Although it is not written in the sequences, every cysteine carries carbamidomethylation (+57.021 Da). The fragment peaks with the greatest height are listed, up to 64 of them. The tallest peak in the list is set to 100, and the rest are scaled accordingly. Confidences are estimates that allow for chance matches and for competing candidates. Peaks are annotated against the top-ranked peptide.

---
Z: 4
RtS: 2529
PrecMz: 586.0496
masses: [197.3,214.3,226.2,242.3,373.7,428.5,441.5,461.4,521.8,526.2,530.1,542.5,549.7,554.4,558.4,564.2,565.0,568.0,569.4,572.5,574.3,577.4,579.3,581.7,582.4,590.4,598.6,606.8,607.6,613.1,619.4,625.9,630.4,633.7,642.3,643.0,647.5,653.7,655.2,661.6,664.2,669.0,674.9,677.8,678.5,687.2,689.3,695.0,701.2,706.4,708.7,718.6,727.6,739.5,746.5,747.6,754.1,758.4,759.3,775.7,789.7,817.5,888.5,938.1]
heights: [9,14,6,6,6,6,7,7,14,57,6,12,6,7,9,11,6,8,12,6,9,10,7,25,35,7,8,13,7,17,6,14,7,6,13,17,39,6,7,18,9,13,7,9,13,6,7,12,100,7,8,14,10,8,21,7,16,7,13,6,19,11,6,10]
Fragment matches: 647.5 y6, 581.7 parent-H2O(4+), 746.5 y7, 789.7 b14-H2O(2+), 754.1 b13-H2O(2+), 718.6 b12-H2O(2+), 625.9 y17(3+), 214.3 a2, 817.5 y8, 727.6 b12(2+), 938.1 y17(2+), 598.6 b10(2+), 590.4 y5, 747.6 y7+i, 554.4 b5, 461.4 y4, 630.4 y6-NH3, 888.5 y9, 242.3 b2
Peptide matches: {"QLPQSQREEVEEAAVGESAKR": "99%"}
Modifications: none | Elemental formula: C96H161N31O37 | Intensity explained: 30% | Cleavages seen: 10 of 20 | Protein match: Sarcalumenin isoform X1 (SRL, A0ABM5F115) | Taxon: Pogona vitticeps | Precursor neutral mass: 2340.169 Da

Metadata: Source species: Pogona vitticeps. Digested with trypsin. The measurements were made on Orbitrap Fusion Lumos. Low-resolution MS/MS; allow 0.5 m/z on fragment masses.